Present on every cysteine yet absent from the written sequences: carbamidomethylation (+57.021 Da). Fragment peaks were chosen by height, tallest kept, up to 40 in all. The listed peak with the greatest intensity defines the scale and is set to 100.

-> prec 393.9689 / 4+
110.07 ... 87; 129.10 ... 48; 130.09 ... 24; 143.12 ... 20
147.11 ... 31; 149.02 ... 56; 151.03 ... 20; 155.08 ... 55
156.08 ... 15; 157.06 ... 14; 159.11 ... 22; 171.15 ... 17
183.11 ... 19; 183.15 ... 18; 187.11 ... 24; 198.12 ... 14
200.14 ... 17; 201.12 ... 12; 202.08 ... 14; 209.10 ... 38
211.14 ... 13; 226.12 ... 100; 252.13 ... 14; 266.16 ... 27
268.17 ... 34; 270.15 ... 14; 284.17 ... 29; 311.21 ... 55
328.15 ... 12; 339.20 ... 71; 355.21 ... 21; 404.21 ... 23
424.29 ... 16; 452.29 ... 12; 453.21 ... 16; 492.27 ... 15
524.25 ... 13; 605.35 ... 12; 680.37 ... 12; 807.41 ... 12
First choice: LPGALSNLSDLHAHK, 0.99
Molecular formula: C69H113N21O21
Monoisotopic mass: 1571.8420 Da
Error: +2.9 ppm
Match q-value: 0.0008
Observed mass: 1571.846 Da
Cleavage: one end was not made by the enzyme
Assigned peaks:
immonium H 110.07
y1-18 129.10
y1-17 130.09
y1 147.11
a2 183.15
b2 211.14
internal PGA 226.12
y2-18 266.16
b3 268.17
y2 284.17
a4 311.21
b4 339.20
y3 355.21
y7^2 404.21
a5 424.29
b5 452.29
internal SDLH 453.21
y4 492.27
y5 605.35
y7 807.41

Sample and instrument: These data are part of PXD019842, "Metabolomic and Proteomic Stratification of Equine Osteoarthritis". Species: Equus caballus. The sample: material: synovial fluid; extract: native (no depletion). Proteins were subjected to digestion with trypsin. Instrument for these spectra: Q Exactive.